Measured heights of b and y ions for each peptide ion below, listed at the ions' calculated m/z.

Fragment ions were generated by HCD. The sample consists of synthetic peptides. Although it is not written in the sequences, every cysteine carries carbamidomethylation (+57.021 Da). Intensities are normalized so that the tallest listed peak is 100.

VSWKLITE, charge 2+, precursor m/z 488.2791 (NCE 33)
-----
148.060[87] "y1"
187.108[52] "b2"
249.108[100] "y2"
501.282[12] "b4"
603.371[66] "y5"
614.366[40] "b5"
727.450[24] "b6"
789.451[56] "y6"
876.483[69] "y7"
-----

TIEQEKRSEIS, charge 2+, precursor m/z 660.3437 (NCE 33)
-----
106.050[6] "y1"
215.139[71] "b2"
219.134[6] "y2"
344.182[16] "b3"
435.209[6] "y4"
486.759[10] "b8²⁺"
488.757[10] "y8²⁺"
551.280[58] "b9²⁺"
553.278[65] "y9²⁺"
591.310[19] "y5"
601.283[10] "b5"
607.822[32] "b10²⁺"
609.820[26] "y10²⁺"
719.405[35] "y6"
848.447[35] "y7"
972.511[6] "b8"
976.506[45] "y8"
1101.553[10] "b9"
1105.548[100] "y9"
-----

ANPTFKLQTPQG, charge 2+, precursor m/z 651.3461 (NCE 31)
-----
186.087[32] "b2"
204.098[11] "y2"
283.140[3] "b3"
301.151[100] "y3"
384.188[4] "b4"
402.198[24] "y4"
530.257[2] "y5"
531.256[2] "b5"
549.801[12] "b10²⁺"
558.806[44] "y10²⁺"
643.341[2] "y6"
771.436[7] "y7"
772.435[7] "b7"
900.494[6] "b8"
918.504[11] "y8"
1001.541[8] "b9"
1019.552[7] "y9"
1098.594[2] "b10"
1116.605[13] "y10"
-----

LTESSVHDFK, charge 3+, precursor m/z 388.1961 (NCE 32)
-----
147.113[57] "y1"
215.139[17] "b2"
273.637[5] "y4²⁺"
294.181[100] "y2"
323.171[2] "y5²⁺"
366.687[3] "y6²⁺"
409.208[37] "y3"
410.203[24] "y7²⁺"
474.725[2] "y8²⁺"
525.249[6] "y9²⁺"
546.267[81] "y4"
645.336[30] "y5"
732.367[24] "y6"
819.400[76] "y7"
948.442[8] "y8"
-----

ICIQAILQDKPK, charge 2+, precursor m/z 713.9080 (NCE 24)
-----
147.113[29] "y1"
244.166[43] "y2"
274.122[100] "b2"
372.261[29] "y3"
387.206[29] "b3"
577.351[43] "y10²⁺"
586.302[29] "b5"
615.346[29] "y5"
657.366[86] "y11²⁺"
699.386[29] "b6"
728.430[71] "y6"
841.514[43] "y7"
912.551[57] "y8"
1040.610[71] "y9"
1055.555[14] "b9"
1153.694[86] "y10"
-----

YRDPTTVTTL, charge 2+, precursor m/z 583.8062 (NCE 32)
-----
132.102[22] "y1"
233.150[89] "y2"
320.172[7] "b2"
334.197[11] "y3"
367.677[4] "b6²⁺"
417.211[4] "b7²⁺"
435.199[29] "b3"
467.735[12] "b8²⁺"
518.259[2] "b9²⁺"
633.299[26] "b5"
734.347[97] "b6"
833.415[100] "b7"
934.463[59] "b8"
1035.510[13] "b9"
-----

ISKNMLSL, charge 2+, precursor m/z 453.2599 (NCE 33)
-----
132.102[72] "y1"
201.123[35] "b2"
219.134[100] "y2"
287.655[3] "b5²⁺"
329.218[5] "b3"
332.218[3] "y3"
387.713[2] "b7²⁺"
443.261[17] "b4"
463.258[2] "y4"
574.302[66] "b5"
577.301[2] "y5"
687.386[16] "b6"
705.396[22] "y6"
774.418[18] "b7"
792.428[59] "y7"
-----